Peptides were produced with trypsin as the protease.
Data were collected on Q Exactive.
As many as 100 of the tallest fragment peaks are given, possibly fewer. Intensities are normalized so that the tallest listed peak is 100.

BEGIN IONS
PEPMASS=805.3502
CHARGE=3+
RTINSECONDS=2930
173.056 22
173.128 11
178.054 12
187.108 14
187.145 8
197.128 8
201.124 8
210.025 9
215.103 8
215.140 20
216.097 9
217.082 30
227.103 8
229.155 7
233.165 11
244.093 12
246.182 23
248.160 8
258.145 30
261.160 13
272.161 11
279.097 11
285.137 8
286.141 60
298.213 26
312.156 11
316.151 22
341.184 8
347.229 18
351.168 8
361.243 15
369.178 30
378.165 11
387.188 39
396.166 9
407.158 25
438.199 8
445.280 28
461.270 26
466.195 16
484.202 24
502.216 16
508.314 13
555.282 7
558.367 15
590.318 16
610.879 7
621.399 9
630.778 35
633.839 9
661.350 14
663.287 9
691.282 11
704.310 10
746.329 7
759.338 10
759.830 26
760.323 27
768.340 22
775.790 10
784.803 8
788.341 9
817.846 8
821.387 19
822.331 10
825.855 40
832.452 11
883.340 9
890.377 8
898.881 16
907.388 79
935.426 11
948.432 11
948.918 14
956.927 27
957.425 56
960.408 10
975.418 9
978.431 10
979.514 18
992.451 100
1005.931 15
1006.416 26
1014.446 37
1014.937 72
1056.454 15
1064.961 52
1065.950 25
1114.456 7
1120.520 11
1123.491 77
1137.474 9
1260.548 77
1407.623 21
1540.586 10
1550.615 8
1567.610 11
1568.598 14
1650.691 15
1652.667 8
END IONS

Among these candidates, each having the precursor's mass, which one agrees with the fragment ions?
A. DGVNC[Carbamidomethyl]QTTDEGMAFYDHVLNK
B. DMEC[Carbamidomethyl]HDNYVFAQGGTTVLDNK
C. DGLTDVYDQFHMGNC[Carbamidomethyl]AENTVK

DGLTDVYDQFHMGNC[Carbamidomethyl]AENTVK, labeled C. The matched b and y ions number 3 for A, 2 for B and 24 for C.

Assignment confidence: very high, 99%
Marked peaks: 173.056 -> b2 | 173.128 -> int(TV-CO) | 187.108 -> int(DV-CO) | 187.145 -> int(LT-CO) | 197.128 -> int(LT-H2O) | 201.124 -> int(TV) | 215.103 -> int(DV) | 215.140 -> int(LT) | 216.097 -> int(NT) | 217.082 -> int(TD) | 229.155 -> y2-NH3 | 244.093 -> int(DQ) | 246.182 -> y2 | 258.145 -> a3 | 272.161 -> int(GLT) | 279.097 -> int(YD) | 285.137 -> int(FH) | 286.141 -> b3 | 316.151 -> int(TDV) | 347.229 -> y3 | 369.178 -> b4-H2O | 378.165 -> int(DVY) | 387.188 -> b4 | 407.158 -> int(YDQ) | 461.270 -> y4 | 484.202 -> b5-H2O | 502.216 -> b5 | 590.318 -> y5 | 630.778 -> y11++ | 661.350 -> y6 | 704.310 -> y12++ | 746.329 -> b7-H2O | 759.338 -> y13-H2O++ | 759.830 -> y13-NH3++ | 768.340 -> y13++ | 788.341 -> b14-H2O++ | 821.387 -> y7 | 825.855 -> y14++ | 898.881 -> y15-NH3++ | 907.388 -> y15++ | 935.426 -> y8 | 956.927 -> y16++ | 957.425 -> y16++ M+1 | 975.418 -> y9-NH3 | 992.451 -> y9 | 1005.931 -> y17-NH3++ | 1014.446 -> y17++ | 1056.454 -> y18-NH3++ | 1064.961 -> y18++ | 1123.491 -> y10 | 1137.474 -> b10-NH3 | 1260.548 -> y11 | 1407.623 -> y12 | 1650.691 -> y14